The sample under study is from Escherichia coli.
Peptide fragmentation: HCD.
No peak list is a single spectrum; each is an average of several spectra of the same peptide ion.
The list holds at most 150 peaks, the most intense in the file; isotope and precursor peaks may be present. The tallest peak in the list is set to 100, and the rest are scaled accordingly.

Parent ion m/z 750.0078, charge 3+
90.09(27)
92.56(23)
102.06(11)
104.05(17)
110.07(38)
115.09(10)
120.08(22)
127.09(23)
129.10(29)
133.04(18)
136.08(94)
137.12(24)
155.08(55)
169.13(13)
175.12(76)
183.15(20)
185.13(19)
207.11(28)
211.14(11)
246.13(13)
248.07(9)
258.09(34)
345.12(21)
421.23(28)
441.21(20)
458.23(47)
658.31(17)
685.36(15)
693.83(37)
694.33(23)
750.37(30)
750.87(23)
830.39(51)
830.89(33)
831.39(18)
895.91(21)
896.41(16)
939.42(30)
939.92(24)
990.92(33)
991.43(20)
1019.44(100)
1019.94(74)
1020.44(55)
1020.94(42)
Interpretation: LPGCSMC[+57.0215]LAMNNDRLNPGER
Reliability: confident
PTMs: carbamidomethylation on C7; Theoretical neutral mass: 2247.0017 Da; Explained intensity: 70%; From protein: 3-isopropylmalate dehydratase large subunit (leuC, P0A6A6); Location: 404-423; Protein's organism: Escherichia coli; Stretches of unproven order: L1-P2, S5-M6, C7-L8, M10-D13, L15-N16, P17-E19
Peak annotations: immonium E (102.06), immonium M (104.05), int. PG-CO (127.09), immonium C(cam) (133.04), int. PG (155.08), y1+ (175.12), a2+ (183.15), int. LA (185.13), b2+ (211.14), int. GCS (248.07), int. PGC (258.09), int. PGCS (345.12), y7++ (421.23), y4-NH3+ (441.21), y4+ (458.23), y11++ (658.31), y6+ (685.36), y12++ (693.83), y12++ M+1 (694.33), y14++ (830.39), y14++ M+1 (830.89), y14++ M+2 (831.39), y16++ (939.42), y16++ M+1 (939.92), y17++ (990.92), y17++ M+1 (991.43), y18++ (1019.44), y18++ M+1 (1019.94), y18++ M+2 (1020.44), y18++ M+3 (1020.94)